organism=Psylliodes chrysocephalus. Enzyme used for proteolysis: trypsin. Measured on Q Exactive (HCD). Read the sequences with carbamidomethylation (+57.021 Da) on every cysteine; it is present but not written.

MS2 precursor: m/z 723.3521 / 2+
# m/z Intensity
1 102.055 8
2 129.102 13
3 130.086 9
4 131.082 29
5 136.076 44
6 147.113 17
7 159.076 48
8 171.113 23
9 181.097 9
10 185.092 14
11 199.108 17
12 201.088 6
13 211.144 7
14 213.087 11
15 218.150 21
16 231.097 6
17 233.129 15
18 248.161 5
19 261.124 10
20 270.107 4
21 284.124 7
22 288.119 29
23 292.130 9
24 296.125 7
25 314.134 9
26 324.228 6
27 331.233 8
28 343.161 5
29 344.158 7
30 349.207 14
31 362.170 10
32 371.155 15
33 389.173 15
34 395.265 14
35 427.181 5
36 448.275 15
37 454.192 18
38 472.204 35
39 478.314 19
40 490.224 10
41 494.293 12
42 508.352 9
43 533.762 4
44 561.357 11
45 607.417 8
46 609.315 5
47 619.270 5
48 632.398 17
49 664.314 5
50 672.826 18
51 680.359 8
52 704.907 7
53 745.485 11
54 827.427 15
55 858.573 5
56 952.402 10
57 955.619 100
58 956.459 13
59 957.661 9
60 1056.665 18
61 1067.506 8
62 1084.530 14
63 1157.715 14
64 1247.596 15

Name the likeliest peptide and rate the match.
TPYQEFADYLAK
Reliability: 99%

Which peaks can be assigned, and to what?
y1 147.113 | y2 218.150 | y3 331.233 | y4 494.293 | y5 609.315 | y6 680.359 | y7 827.427 | y8 956.459 | y9 1084.530 | y10 1247.596 | y11(2+) 672.826 | b2 199.108 | b3 362.170 | b4 490.224 | b5 619.270 | b8 952.402 | y1-18 129.102 | y1-17 130.086 | y9-17 1067.506 | y9-18(2+) 533.762 | y11-17(2+) 664.314 | b2-18 181.097 | b3-18 344.158 | a2 171.113 | immonium E 102.055 | immonium Y 136.076
Likely co-fragmented peptide: SAETTPLIAIVTTK [z=2] - b2 159.076 | y2 248.161 | b3 288.119 | y3 349.207 | y4 448.275 | y5 561.357 | y6 632.398 | y7 745.485 | y9 955.619 | y10 1056.665 | y11 1157.715